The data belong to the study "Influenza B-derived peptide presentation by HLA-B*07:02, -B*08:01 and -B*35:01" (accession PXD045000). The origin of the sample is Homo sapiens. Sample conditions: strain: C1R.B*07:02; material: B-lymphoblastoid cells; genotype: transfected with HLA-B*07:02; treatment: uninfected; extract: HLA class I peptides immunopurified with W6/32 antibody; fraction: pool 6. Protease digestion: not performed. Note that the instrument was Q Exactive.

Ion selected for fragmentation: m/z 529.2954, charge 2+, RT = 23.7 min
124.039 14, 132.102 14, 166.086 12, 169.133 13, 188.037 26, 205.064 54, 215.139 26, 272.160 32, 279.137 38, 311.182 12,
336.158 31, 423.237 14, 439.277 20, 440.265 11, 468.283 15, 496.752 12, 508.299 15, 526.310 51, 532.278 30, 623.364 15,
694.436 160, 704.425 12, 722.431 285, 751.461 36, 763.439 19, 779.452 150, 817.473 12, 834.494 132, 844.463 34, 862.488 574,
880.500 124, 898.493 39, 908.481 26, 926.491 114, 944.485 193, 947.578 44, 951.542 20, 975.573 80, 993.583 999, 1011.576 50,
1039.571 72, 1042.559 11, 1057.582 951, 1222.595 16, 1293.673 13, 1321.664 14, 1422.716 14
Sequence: GPRKSPVGM[+15.9949]L [0.99]
Share of listed intensity explained: 57% | Backbone bonds with an ion: 7 of 9 | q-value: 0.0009
Fragment annotation: {"132.102": "y1", "215.139": "y2-CH4SO", "272.160": "y3-CH4SO", "279.137": "y2", "311.182": "b3", "336.158": "y3", "439.277": "b4", "468.283": "y5-CH4SO", "508.299": "b5-H2O", "526.310": "b5", "532.278": "y5", "623.364": "b6", "694.436": "a7", "704.425": "b7-H2O", "722.431": "b7", "751.461": "a8", "779.452": "b8", "862.488": "b9-CH4SO", "898.493": "a9", "908.481": "b9-H2O", "926.491": "b9", "1057.582": "prec"}